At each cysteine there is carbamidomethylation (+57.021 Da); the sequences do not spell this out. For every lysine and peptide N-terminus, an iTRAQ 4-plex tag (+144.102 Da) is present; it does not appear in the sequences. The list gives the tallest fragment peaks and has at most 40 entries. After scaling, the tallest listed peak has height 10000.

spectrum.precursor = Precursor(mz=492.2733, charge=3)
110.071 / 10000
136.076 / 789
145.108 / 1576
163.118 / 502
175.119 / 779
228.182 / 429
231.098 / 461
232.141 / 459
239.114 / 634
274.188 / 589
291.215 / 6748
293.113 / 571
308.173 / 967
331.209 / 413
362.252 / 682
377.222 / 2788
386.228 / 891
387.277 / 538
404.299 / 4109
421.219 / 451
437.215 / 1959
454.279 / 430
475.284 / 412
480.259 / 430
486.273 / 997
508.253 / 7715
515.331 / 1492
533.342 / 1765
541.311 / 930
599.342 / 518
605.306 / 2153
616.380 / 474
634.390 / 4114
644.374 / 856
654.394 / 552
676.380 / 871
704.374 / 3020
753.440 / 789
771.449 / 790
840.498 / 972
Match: YEAPVHTEIK
Confidence: 0.99
Runners-up: -
Elemental formula: C62[13C]6H107N15[15N]2O19
Precursor mass error: -6.1 ppm
Matched intensity: 88%
Bonds covered: 9 of 9
Source protein: WAP four-disulfide core domain 10 (Wfdc10, Q09TK5)
Peak assignments: y(1) 291.215, y(2) 404.299, y(3) 533.342, y(4) 634.390, y(5) 771.449, y(5)++ 386.228, b(1) 308.173, b(2) 437.215, b(3) 508.253, b(4) 605.306, b(5) 704.374, b(6)++ 421.219, y(1)-NH3 274.188, y(2)-NH3 387.277, y(3)-H2O 515.331, y(4)-H2O 616.380, y(5)-H2O 753.440, y(5)-H2O++ 377.222, y(7)-H2O++ 475.284, a(3) 480.259, a(5) 676.380, precursor-H2O+++ 486.273, internal TE 231.098, internal HT 239.114, imm H 110.071, imm Y 136.076, cleaved tag 145.108

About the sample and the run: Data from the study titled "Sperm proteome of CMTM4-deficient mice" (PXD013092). The sample was sourced from Mus musculus. Experimental condition: material: sperm; itraq mix: Cmtm4 knockout and wild type. Digestion of the proteins employed trypsin. The mass spectrometer used for acquisition was Q Exactive.